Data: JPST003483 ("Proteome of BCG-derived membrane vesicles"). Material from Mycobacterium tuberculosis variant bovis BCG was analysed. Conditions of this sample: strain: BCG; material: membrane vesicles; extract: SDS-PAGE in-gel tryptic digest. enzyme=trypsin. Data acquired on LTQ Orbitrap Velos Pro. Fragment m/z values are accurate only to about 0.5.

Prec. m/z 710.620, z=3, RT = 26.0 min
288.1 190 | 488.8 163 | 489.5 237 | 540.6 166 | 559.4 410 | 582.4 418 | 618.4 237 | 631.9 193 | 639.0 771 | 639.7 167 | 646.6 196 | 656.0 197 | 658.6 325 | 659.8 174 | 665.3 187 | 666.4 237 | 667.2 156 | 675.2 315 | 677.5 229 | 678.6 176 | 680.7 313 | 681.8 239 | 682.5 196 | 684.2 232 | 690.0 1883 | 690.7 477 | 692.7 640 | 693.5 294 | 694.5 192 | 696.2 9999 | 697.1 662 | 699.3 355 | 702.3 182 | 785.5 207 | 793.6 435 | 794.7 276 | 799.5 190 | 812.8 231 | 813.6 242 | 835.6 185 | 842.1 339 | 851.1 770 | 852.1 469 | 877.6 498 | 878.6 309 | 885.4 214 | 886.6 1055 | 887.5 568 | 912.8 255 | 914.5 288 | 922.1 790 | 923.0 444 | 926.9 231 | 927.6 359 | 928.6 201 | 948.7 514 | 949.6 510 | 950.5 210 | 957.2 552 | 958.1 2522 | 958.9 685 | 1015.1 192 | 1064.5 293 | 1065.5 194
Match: no confident match